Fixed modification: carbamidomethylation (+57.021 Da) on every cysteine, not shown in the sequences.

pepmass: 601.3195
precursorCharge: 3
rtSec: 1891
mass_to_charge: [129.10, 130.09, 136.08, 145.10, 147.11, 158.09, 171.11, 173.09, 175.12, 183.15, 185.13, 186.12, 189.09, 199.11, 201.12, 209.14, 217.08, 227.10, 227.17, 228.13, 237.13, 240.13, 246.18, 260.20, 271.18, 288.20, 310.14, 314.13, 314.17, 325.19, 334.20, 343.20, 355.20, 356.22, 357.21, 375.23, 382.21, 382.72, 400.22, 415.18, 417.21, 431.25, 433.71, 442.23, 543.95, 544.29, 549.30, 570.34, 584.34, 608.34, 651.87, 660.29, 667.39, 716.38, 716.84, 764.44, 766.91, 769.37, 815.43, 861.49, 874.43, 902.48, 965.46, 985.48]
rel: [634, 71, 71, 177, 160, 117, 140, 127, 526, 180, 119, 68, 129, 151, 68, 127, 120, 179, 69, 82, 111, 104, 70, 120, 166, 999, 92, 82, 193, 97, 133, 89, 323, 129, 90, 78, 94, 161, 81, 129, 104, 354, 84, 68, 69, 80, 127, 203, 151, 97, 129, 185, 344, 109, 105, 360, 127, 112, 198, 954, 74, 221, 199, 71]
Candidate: ATPTESPEKPPPPAVQR (high)
Precursor error: -0.2 ppm | Share of listed intensity explained: 41% | Source protein: Uncharacterized protein C1orf198 homolog (Q8C3W1)
Assignments: a2 at 145.10 | y1-NH3 at 158.09 | b2 at 173.09 | y1 at 175.12 | int. ESP at 314.13 | y6++ at 334.20 | int. PEK at 355.20 | y7++ at 382.72 | int. PTES at 415.18 | y8++ at 431.25 | int. SPEK at 442.23 | y5 at 570.34 | y11++ at 608.34 | y6 at 667.39 | y13++ at 716.38 | y7 at 764.44 | y14++ at 766.91 | y15++ at 815.43 | y8 at 861.49

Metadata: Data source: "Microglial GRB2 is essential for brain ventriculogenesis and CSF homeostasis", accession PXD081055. The sample under study is from Mus musculus. Sample conditions: material: whole brain; genotype: microglia-specific Grb2 knockout (Cx3cr1-Cre Grb2 fl/fl); health: hydrocephalus. The digesting enzyme was trypsin. The peptide ions were fragmented by HCD; the mass spectrometer was Q Exactive Plus.